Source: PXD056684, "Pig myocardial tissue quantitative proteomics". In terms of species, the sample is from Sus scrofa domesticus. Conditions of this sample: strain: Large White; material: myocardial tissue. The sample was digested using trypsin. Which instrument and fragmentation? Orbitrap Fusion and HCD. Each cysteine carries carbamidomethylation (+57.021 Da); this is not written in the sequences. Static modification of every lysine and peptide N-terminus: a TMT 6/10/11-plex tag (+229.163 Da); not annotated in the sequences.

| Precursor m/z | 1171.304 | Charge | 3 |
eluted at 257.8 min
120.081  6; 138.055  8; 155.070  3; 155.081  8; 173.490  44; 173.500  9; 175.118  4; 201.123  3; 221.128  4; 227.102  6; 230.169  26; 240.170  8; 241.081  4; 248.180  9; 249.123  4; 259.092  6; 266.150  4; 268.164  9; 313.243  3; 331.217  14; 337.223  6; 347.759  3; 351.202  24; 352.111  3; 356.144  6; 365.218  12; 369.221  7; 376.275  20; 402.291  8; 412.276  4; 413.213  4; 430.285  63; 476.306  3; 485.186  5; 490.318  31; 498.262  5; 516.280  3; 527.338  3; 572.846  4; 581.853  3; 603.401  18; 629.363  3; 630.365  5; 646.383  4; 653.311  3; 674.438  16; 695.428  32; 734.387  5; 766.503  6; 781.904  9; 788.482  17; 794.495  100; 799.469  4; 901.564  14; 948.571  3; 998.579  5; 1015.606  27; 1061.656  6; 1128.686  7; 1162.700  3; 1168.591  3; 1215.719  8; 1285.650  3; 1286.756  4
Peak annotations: 120.081 = Imm-F; 155.081 = internal PG; 201.123 = internal LS; 221.128 = internal TF-CO; 230.169 = whole tag; 241.081 = internal EE-H2O; 249.123 = internal TF; 259.092 = internal EE; 266.150 = internal PPA; 268.164 = internal PAV; 331.217 = b1; 365.218 = internal VPPA; 376.275 = y1; 402.291 = a2; 412.276 = b2-H2O; 413.213 = internal NLNA; 430.285 = b2; 490.318 = y2; 516.280 = internal PGITF; 527.338 = b3; 603.401 = y3; 629.363 = internal PGITFL; 674.438 = y4; 695.428 = b5; 766.503 = a6; 788.482 = y5; 794.495 = b6; 901.564 = y6; 948.571 = b8; 998.579 = y7-NH3; 1015.606 = y7; 1061.656 = b9; 1128.686 = y8; 1162.700 = b10; 1215.719 = y9; 1286.756 = y10
Peptide: TVPPAVPGITFLSGGQSEEEASINLNAINK
Confidence: 0.99
Molecular formula: C150[13C]8H257N37[15N]2O50
Monoisotopic mass: 3510.8976 Da
Matched intensity: 72%
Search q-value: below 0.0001
Neutral mass: 3510.890 Da
Order not fixed by the main ion series: P4-A5, P7-G8, F11-E20